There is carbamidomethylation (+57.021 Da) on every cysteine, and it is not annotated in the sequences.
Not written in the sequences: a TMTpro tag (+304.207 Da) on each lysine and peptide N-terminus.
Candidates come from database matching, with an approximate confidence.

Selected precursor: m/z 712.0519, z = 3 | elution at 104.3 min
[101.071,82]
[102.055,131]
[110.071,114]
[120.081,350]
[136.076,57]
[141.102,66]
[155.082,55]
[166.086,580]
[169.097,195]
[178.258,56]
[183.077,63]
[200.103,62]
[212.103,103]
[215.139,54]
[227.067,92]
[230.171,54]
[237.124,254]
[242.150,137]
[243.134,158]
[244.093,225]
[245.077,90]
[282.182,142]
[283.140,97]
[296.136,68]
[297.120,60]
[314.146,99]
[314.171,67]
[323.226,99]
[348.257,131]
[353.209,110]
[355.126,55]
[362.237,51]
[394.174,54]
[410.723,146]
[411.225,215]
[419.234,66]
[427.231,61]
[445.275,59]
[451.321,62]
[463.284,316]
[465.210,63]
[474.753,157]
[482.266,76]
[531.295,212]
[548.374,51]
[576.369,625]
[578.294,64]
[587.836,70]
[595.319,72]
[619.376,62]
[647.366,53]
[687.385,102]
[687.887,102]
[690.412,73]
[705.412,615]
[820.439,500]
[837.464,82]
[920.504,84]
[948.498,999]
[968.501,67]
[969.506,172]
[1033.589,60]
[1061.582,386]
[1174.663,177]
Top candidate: GTLEDQIIQANPALEAF
Estimated probability: 0.99
Molecular formula: C89[13C]7H153N21[15N]2O31
Error: +2.8 ppm
Intensity explained: 73%
Backbone bonds with an ion: 10 of 16
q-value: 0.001
Neutral mass: 2133.134 Da
Specificity: one end was not made by the enzyme
Matched peaks:
  948.498 b6
  576.369 b3
  705.412 b4
  166.086 y1
  820.439 b5
  1061.582 b7
  120.081 imm F
  463.284 b2
  237.124 y2
  244.093 internal DQ
  411.225 internal PALE
  169.097 internal PA
  1174.663 b8
  243.134 internal LE
  282.182 internal PAL
  242.150 internal QI
  102.055 imm E
  212.103 internal NP
  314.146 internal QAN
  283.140 internal ANP
  227.067 internal ED-H2O
  245.077 internal ED
  920.504 a6
  101.071 imm Q
  314.171 internal ALE
  141.102 internal PA-CO
  200.103 internal QA
  427.231 internal IQAN
  1033.589 a7
  445.275 b2-H2O
  215.139 internal TL
  362.237 b1
  548.374 a3

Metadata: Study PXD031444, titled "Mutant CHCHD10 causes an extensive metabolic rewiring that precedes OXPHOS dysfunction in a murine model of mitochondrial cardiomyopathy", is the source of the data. Source species: Mus musculus. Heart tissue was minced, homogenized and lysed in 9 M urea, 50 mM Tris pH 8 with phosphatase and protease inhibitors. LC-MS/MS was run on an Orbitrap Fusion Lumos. Experimental condition: material: heart. Digest: trypsin. Fragmentation: HCD; instrument: Orbitrap Fusion Lumos.